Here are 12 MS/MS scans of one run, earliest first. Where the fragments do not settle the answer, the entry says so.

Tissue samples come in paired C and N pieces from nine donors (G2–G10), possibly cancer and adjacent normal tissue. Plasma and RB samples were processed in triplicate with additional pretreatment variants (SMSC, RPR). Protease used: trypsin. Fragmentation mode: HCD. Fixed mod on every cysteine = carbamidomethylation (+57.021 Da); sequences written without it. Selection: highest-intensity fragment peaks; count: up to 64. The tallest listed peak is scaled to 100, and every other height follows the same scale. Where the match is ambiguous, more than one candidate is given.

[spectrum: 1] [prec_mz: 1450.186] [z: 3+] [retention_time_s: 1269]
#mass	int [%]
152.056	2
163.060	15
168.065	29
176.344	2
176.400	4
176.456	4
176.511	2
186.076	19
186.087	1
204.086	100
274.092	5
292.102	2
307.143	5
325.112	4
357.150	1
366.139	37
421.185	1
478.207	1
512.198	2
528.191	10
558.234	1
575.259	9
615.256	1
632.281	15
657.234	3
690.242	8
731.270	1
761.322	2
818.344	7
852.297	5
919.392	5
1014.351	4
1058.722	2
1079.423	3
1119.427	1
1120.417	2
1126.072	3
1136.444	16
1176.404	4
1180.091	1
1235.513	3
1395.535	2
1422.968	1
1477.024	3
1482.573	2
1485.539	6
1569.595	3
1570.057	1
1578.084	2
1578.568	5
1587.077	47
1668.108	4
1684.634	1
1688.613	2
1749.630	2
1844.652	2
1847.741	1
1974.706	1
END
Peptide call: NANGSYTCEECDSSCVGCTGEGPGNCK carrying about 1378 Da of N-glycan of unsettled composition
ID confidence: 0.90
Alternatives: n/a
Fragment ions: [(168.07, "HexNAc-2H2O"), (186.08, "HexNAc-H2O"), (186.09, "b2"), (204.09, "HexNAc"), (307.14, "y2"), (357.15, "b4"), (366.14, "HexHexNAc"), (421.19, "y3"), (478.21, "y4"), (528.19, "Hex2HexNAc"), (558.23, "y5-NH3"), (575.26, "y5"), (615.26, "y6-NH3"), (632.28, "y6"), (761.32, "y7"), (818.34, "y8"), (919.39, "y9"), (1079.42, "y10"), (1119.43, "y11-NH3"), (1126.07, "Y2^3"), (1136.44, "y11"), (1180.09, "Y3^3"), (1235.51, "y12"), (1395.54, "y13"), (1482.57, "y14"), (1485.54, "Y0^2"), (1569.60, "y15"), (1587.08, "Y1^2"), (1684.63, "y16"), (1688.61, "Y2^2"), (1844.65, "y17")]

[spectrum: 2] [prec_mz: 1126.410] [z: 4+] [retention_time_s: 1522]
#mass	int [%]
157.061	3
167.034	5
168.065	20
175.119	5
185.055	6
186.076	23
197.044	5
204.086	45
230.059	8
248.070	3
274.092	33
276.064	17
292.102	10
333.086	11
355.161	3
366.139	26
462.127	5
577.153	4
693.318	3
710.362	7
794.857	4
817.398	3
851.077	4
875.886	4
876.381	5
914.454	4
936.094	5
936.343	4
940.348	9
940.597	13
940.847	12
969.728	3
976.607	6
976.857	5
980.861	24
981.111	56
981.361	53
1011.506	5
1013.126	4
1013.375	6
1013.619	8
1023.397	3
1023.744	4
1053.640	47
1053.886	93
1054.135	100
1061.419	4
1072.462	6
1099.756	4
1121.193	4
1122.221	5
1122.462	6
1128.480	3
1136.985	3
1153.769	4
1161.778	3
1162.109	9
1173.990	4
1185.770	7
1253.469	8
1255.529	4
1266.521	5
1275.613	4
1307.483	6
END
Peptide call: unassigned

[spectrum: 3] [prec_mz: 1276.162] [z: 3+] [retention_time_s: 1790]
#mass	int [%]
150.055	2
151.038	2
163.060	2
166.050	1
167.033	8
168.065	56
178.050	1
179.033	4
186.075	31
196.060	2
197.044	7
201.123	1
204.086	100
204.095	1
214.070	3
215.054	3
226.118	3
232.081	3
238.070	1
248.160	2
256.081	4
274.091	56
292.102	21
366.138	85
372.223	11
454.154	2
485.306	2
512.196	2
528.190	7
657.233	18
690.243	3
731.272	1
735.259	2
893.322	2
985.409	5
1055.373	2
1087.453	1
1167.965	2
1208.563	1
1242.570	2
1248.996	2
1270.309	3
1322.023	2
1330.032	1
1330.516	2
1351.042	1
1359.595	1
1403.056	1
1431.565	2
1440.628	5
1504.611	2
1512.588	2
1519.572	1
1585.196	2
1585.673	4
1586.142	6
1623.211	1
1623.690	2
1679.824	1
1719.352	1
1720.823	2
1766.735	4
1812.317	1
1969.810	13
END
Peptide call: not identified

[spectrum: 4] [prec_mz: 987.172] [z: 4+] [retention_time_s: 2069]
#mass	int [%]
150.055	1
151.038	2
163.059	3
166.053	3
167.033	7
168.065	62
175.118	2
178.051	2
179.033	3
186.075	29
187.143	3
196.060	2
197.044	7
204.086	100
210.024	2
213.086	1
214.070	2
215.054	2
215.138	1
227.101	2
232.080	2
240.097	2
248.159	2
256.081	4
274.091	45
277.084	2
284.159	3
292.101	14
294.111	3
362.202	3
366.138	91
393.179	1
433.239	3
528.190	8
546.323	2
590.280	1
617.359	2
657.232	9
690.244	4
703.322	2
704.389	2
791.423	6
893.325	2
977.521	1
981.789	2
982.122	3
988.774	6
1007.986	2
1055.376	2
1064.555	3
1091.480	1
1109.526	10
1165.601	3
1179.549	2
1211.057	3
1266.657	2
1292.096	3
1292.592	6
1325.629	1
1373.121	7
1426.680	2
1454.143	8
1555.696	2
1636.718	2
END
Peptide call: VIDFNCTTSSVSSALANTK with an N-glycan of about 1931 Da, composition not settled
ID confidence: 0.90
Alternatives: n/a
Fragment ions: [(168.07, "HexNAc-2H2O"), (186.08, "HexNAc-H2O"), (204.09, "HexNAc"), (248.16, "y2"), (362.20, "y3"), (366.14, "HexHexNAc"), (433.24, "y4"), (528.19, "Hex2HexNAc"), (546.32, "y5"), (617.36, "y6"), (704.39, "y7"), (791.42, "y8"), (977.52, "y10"), (1007.99, "Y0^2"), (1064.56, "y11"), (1109.53, "Y1^2"), (1165.60, "y12"), (1211.06, "Y2^2"), (1266.66, "y13"), (1292.10, "Y3^2"), (1292.59, "Y3^2 isotope"), (1373.12, "Y4^2"), (1426.68, "y14"), (1454.14, "Y5^2")]

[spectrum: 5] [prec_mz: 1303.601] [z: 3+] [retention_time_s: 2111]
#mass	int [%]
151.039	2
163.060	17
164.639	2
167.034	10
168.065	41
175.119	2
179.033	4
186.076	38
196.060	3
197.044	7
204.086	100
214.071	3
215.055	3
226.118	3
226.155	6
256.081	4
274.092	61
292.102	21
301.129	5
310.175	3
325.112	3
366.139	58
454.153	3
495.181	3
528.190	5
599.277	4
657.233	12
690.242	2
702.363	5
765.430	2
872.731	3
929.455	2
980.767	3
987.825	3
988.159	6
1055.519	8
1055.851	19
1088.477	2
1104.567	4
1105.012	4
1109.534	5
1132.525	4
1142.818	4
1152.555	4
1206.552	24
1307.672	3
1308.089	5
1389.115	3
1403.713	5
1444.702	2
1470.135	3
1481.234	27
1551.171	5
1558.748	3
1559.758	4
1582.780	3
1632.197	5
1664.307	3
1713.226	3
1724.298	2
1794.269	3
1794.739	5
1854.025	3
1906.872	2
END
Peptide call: unidentified

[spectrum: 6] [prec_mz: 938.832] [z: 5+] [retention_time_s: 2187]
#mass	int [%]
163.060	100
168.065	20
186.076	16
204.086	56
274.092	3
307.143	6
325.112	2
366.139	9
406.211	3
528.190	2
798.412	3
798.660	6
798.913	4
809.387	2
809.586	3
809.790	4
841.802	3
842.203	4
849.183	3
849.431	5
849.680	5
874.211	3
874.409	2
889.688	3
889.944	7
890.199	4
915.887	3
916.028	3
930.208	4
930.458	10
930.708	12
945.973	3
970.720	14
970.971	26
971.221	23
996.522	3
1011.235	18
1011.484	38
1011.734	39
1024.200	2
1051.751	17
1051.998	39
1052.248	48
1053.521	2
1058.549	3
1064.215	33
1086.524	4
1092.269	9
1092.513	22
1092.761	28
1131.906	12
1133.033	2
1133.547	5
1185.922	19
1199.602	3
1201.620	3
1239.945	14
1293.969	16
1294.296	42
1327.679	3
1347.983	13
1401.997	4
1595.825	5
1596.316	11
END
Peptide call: APPRNYSVIVMFTALQLHRQCVVCK with an N-glycan of about 1703 Da, composition not settled
ID confidence: 0.90
Alternatives: n/a
Fragment ions: [(168.07, "HexNAc-2H2O"), (186.08, "HexNAc-H2O"), (204.09, "HexNAc"), (307.14, "y2"), (366.14, "HexHexNAc"), (406.21, "y3"), (528.19, "Hex2HexNAc"), (798.41, "y13-NH3^2"), (798.91, "y13-NH3^2 isotope"), (849.18, "Y2^4"), (849.43, "Y2^4 isotope"), (849.68, "Y2^4 2nd isotope"), (889.69, "Y3^4"), (889.94, "Y3^4 isotope"), (890.20, "Y3^4 2nd isotope"), (930.21, "Y4^4"), (930.46, "Y4^4 isotope"), (930.71, "Y4^4 2nd isotope"), (945.97, "y15^2"), (970.72, "Y5^4"), (970.97, "Y5^4 isotope"), (971.22, "Y5^4 2nd isotope"), (996.52, "Y0^3"), (1064.22, "Y1^3"), (1086.52, "y8"), (1131.91, "Y2^3"), (1185.92, "Y3^3"), (1199.60, "y9"), (1239.95, "Y4^3"), (1293.97, "Y5^3"), (1294.30, "Y5^3 isotope"), (1327.68, "y10"), (1595.83, "y13-NH3")]

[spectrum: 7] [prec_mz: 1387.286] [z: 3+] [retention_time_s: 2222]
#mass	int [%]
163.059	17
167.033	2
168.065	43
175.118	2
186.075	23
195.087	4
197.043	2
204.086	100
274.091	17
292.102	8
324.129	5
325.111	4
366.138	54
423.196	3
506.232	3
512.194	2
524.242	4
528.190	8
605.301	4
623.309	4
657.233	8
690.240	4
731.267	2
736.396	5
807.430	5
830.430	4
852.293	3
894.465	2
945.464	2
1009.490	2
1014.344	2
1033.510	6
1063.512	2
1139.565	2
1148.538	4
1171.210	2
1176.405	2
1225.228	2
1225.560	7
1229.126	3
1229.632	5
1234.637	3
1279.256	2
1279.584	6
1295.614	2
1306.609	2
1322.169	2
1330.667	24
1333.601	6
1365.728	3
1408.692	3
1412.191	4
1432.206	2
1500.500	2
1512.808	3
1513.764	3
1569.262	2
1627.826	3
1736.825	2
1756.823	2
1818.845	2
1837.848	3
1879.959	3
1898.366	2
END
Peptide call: GHEVTVLASSASILFDPNNSSALK, glycosylated (about 1703 Da of glycan, composition uncertain)
ID confidence: 0.90
Alternatives: n/a
Fragment ions: [(168.07, "HexNAc-2H2O"), (186.08, "HexNAc-H2O"), (195.09, "b2"), (204.09, "HexNAc"), (324.13, "b3"), (366.14, "HexHexNAc"), (423.20, "b4"), (506.23, "b5-H2O"), (524.24, "b5"), (528.19, "Hex2HexNAc"), (605.30, "b6-H2O"), (623.31, "b6"), (736.40, "b7"), (807.43, "b8"), (830.43, "y8"), (894.47, "b9"), (945.46, "y9"), (1139.57, "b12"), (1229.13, "Y0^2"), (1229.63, "Y0^2 isotope"), (1234.64, "b13-H2O"), (1330.67, "Y1^2"), (1365.73, "b14"), (1432.21, "Y2^2"), (1512.81, "b15"), (1627.83, "b16")]

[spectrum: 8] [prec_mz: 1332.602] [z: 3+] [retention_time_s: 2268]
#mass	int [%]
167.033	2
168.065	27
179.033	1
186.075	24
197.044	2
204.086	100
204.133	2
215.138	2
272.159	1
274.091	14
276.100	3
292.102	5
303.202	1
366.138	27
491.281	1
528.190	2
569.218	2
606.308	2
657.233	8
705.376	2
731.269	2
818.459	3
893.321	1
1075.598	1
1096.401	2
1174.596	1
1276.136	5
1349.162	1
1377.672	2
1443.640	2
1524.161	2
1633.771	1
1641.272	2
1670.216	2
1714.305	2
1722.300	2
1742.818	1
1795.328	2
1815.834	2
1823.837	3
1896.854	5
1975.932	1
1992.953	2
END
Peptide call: GLTLQNSQWMNGTVIVDSTVGK plus an N-glycan near 1648 Da; its composition is open
ID confidence: 0.90
Alternatives: n/a
Fragment ions: [(168.07, "HexNAc-2H2O"), (186.08, "HexNAc-H2O"), (204.09, "HexNAc"), (204.13, "y2"), (215.14, "LT internal"), (272.16, "b3"), (303.20, "y3"), (366.14, "HexHexNAc"), (491.28, "y5"), (528.19, "Hex2HexNAc"), (606.31, "y6"), (705.38, "y7"), (818.46, "y8"), (1075.60, "y11"), (1174.60, "Y0^2"), (1276.14, "Y1^2"), (1349.16, "Y1+Fuc^2"), (1377.67, "Y2^2")]

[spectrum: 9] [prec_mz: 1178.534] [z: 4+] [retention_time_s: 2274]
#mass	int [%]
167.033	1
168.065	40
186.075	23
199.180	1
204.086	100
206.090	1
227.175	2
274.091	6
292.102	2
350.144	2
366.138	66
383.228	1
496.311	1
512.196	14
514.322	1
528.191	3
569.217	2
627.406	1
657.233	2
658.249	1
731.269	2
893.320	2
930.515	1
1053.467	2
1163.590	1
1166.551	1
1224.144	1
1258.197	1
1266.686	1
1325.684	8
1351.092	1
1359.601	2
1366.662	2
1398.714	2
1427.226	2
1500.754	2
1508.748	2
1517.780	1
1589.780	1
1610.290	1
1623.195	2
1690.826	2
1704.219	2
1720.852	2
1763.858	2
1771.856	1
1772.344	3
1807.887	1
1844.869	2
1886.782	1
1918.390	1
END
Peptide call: LLISSLSESPASVSILSQADN(HexNAc5Hex5Fuc1NeuAc1)TSK isolated at M+1
ID confidence: 0.90
Alternatives: n/a
PTMs: an N-glycan of composition HexNAc5Hex5Fuc1NeuAc1 on N21; Monoisotopic mass: 4709.0946 Da; Explained intensity: 87%; Bond coverage: 5 of 23; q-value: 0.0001; Order not shown by the fragments: I3-S5, S7-S9, P10-V13, S14-K24
Fragment ions: [(168.07, "HexNAc-2H2O"), (186.08, "HexNAc-H2O"), (199.18, "a2"), (204.09, "HexNAc"), (227.18, "b2"), (274.09, "NeuAc-H2O"), (292.10, "NeuAc"), (366.14, "HexHexNAc"), (496.31, "b5-H2O"), (512.20, "HexHexNAcFuc"), (514.32, "b5"), (528.19, "Hex2HexNAc"), (627.41, "b6"), (657.23, "HexHexNAcNeuAc"), (930.52, "b9"), (1163.59, "y11"), (1224.14, "Y0^2"), (1266.69, "b13-H2O"), (1325.68, "Y1^2"), (1398.71, "Y1+Fuc^2"), (1427.23, "Y2^2"), (1500.75, "y15-NH3"), (1517.78, "y15")]

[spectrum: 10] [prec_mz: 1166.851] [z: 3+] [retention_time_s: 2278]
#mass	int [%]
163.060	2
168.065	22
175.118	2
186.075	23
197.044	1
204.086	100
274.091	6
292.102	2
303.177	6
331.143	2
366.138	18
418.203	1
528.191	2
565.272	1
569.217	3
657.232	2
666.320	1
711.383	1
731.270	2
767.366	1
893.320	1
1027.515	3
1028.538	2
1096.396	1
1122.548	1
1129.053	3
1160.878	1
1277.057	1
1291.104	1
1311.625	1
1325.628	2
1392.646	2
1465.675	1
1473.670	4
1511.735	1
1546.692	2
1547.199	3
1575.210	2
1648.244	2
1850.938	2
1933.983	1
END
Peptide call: GLCVLSVGANLTTFDGAR carrying about 1648 Da of N-glycan of unsettled composition
ID confidence: 0.90
Alternatives: n/a
Fragment ions: [(168.07, "HexNAc-2H2O"), (175.12, "y1"), (186.08, "HexNAc-H2O"), (204.09, "HexNAc"), (303.18, "y3"), (331.14, "b3"), (366.14, "HexHexNAc"), (418.20, "y4"), (528.19, "Hex2HexNAc"), (565.27, "y5"), (666.32, "y6"), (767.37, "y7"), (1027.52, "Y1^2"), (1122.55, "y11"), (1129.05, "Y2^2"), (1291.10, "Y4^2"), (1850.94, "Y0")]

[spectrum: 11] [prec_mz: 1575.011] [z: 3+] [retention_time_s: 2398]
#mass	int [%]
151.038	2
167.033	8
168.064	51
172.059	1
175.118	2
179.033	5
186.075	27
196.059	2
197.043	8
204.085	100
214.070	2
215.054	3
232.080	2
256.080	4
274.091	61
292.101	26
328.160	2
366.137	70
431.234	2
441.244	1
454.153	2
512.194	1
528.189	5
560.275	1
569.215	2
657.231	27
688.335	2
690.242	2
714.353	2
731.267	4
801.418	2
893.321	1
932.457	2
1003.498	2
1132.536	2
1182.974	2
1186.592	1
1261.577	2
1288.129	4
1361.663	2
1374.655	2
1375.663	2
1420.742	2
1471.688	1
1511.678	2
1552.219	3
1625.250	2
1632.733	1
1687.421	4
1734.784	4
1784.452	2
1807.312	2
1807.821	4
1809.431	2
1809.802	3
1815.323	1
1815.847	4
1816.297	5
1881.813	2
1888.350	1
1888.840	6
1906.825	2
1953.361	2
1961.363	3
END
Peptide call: AQQLLAN(HexNAc4Hex5Fuc1NeuAc2)STALEEAMLQEQQR
ID confidence: 0.90
Alternatives: n/a
PTMs: an N-glycan of composition HexNAc4Hex5Fuc1NeuAc2 on N7; Monoisotopic mass: 4722.0105 Da; Explained intensity: 78%; Bond coverage: 12 of 20; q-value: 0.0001; Order not shown by the fragments: A1-Q3, L5-A10
Fragment ions: [(168.06, "HexNAc-2H2O"), (175.12, "y1"), (186.08, "HexNAc-H2O"), (204.09, "HexNAc"), (274.09, "NeuAc-H2O"), (292.10, "NeuAc"), (328.16, "b3"), (366.14, "HexHexNAc"), (431.23, "y3"), (441.24, "b4"), (512.19, "HexHexNAcFuc"), (528.19, "Hex2HexNAc"), (560.28, "y4"), (657.23, "HexHexNAcNeuAc"), (688.34, "y5"), (714.35, "y12-H2O^2"), (801.42, "y6"), (932.46, "y7"), (1003.50, "y8"), (1132.54, "y9"), (1186.59, "Y0^2"), (1261.58, "y10"), (1288.13, "Y1^2"), (1374.66, "y11"), (1375.66, "y11 isotope")]

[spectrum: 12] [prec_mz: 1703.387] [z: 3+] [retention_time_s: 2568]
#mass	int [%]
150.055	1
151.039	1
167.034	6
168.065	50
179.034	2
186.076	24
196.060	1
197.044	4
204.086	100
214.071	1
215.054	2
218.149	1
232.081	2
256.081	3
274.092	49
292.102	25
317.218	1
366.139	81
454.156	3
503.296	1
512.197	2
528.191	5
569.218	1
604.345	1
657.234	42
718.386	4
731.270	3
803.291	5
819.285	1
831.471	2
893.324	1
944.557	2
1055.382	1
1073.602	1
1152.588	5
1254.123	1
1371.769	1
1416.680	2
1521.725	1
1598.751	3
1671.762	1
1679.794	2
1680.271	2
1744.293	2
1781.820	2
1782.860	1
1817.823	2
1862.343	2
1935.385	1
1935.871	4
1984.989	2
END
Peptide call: VLSN(HexNAc5Hex6Fuc1NeuAc3)NSDANLELINTWVAK
ID confidence: 0.90
Alternatives: n/a
PTMs: an N-glycan of composition HexNAc5Hex6Fuc1NeuAc3 on N4; Monoisotopic mass: 5107.1431 Da; Explained intensity: 86%; Bond coverage: 9 of 18; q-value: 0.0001; Order not shown by the fragments: V1-D7, A8-L10, A18-K19
Fragment ions: [(168.07, "HexNAc-2H2O"), (186.08, "HexNAc-H2O"), (204.09, "HexNAc"), (218.15, "y2"), (274.09, "NeuAc-H2O"), (292.10, "NeuAc"), (317.22, "y3"), (366.14, "HexHexNAc"), (503.30, "y4"), (512.20, "HexHexNAcFuc"), (528.19, "Hex2HexNAc"), (604.35, "y5"), (657.23, "HexHexNAcNeuAc"), (718.39, "y6"), (831.47, "y7"), (944.56, "y8"), (1073.60, "y9"), (1152.59, "Y1^2"), (1254.12, "Y2^2"), (1371.77, "y12"), (1984.99, "y18-NH3")]